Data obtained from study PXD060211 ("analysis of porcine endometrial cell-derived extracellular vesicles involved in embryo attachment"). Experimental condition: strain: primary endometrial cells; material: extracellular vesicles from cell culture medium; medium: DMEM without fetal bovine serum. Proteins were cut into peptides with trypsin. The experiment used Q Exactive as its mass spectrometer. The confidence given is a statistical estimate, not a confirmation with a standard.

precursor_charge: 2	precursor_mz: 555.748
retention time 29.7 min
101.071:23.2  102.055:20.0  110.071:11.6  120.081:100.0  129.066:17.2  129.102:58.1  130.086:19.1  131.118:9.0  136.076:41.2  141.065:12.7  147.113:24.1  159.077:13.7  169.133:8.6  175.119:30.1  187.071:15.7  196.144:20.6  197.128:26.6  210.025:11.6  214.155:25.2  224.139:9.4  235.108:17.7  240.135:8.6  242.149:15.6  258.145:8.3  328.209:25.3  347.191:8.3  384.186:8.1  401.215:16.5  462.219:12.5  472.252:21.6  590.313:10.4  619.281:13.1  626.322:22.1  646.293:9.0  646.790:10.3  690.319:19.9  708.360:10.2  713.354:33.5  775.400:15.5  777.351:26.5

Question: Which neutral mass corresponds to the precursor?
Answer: First m/z − 1.00728, then × 2: 1109.481 Da.

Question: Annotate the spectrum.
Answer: {"y_1 +R": 175.119, "y_3 +PE": 401.215, "y_4 +A": 472.252, "y_5 +M[+15.9949]": 619.281, "y_6 +A": 690.319, "y_7 +S": 777.351, "b_2 +AD": 187.071, "y_3-NH3": 384.186, "y_6-CH4SO": 626.322, "y_7-CH4SO": 713.354, "a_2": 159.077, "imm. E": 102.055, "imm. F": 120.081}

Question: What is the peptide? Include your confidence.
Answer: {"ADFSAM[+15.9949]APER": "secure"}

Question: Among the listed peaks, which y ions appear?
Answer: y1, y3, y4, y5, y6 and y7.

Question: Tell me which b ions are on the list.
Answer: b2.

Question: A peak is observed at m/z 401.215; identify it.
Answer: The peak at m/z 401.215 is assigned to y_3, which represents the last 3 residues (PER), charge 1+.

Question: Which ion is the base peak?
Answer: The peak at m/z 120.081 belongs to imm. F, i.e. the immonium ion of phenylalanine.